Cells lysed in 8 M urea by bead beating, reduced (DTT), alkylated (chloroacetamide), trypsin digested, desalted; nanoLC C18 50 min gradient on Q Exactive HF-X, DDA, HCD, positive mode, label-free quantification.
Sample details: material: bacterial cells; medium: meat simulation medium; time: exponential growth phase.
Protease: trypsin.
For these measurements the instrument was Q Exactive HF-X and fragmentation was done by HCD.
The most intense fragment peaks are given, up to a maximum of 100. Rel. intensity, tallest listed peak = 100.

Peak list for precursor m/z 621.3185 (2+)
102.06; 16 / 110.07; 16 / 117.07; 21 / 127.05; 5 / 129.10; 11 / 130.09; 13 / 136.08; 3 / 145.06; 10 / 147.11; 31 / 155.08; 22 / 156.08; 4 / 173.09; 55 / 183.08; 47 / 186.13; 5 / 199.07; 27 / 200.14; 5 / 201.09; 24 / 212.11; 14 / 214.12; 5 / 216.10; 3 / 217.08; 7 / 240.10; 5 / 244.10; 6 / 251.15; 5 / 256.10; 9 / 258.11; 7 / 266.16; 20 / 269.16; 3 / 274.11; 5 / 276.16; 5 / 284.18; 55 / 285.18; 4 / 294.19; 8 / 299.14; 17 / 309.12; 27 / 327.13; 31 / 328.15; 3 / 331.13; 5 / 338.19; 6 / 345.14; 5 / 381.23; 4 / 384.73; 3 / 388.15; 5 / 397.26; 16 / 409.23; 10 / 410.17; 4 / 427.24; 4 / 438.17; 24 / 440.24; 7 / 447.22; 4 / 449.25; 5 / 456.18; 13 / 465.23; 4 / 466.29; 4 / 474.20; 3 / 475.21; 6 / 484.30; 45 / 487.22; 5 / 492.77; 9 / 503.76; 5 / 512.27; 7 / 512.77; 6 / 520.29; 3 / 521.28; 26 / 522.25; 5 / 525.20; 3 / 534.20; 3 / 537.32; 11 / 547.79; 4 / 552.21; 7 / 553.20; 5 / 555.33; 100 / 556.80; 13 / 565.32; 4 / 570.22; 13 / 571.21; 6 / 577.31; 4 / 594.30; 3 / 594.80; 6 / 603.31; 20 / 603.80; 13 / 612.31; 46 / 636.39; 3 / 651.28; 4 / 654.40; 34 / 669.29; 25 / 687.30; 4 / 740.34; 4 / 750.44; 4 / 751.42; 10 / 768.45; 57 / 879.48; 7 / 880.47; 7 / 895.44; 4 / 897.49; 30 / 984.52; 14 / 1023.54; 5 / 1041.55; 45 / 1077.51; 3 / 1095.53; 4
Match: EAGSENVASLHK [high]
Modified residues: none
Chemical formula: C51H84N16O20
Calculated mass: 1240.6048 Da
Precursor mass error: +14.2 ppm
Protein match: Small ribosomal subunit protein bS20 (rpsT, A0AAW9KB05)
Residues: 40-51
Neutral mass: 1240.622 Da
Peptide ends: one end was not made by the enzyme
Ions assigned: y1 (147.11) | y2 (284.18) | y3 (397.26) | y4 (484.30) | y5 (555.33) | y6 (654.40) | y7 (768.45) | y7 2+ (384.73) | y8 (897.49) | y8 2+ (449.25) | y9 (984.52) | y9 2+ (492.77) | y10 (1041.55) | y10 2+ (521.28) | y11 2+ (556.80) | b2 (201.09) | b3 (258.11) | b4 (345.14) | b7 (687.30) | b11 (1095.53) | y1-H2O (129.10) | y1-NH3 (130.09) | y2-H2O (266.16) | y5-H2O (537.32) | y6-H2O (636.39) | y7-H2O (750.44) | y7-NH3 (751.42) | y8-H2O (879.48) | y8-NH3 (880.47) | y8-H2O 2+ (440.24) | y10-H2O (1023.54) | y10-H2O 2+ (512.27) | y10-NH3 2+ (512.77) | y11-H2O 2+ (547.79) | b2-H2O (183.08) | b3-H2O (240.10) | b4-H2O (327.13) | b5-H2O (456.18) | b6-H2O (570.22) | b6-NH3 (571.21) | b7-H2O (669.29) | b8-H2O (740.34) | b11-H2O (1077.51) | a1 (102.06) | a2 (173.09) | parent-H2O 2+ (612.31) | internal GS-CO (117.07) | internal GS-H2O (127.05) | internal GS (145.06) | internal NV-CO (186.13) | internal SE-H2O (199.07) | internal NV (214.12) | internal AGS (216.10) | internal SE (217.08) | internal EN (244.10) | internal LH (251.15) | internal GSE-H2O (256.10) | internal GSE (274.11) | internal SEN (331.13) | internal SLH (338.19) | internal GSEN (388.15) | internal ASLH (409.23) | imm. H (110.07)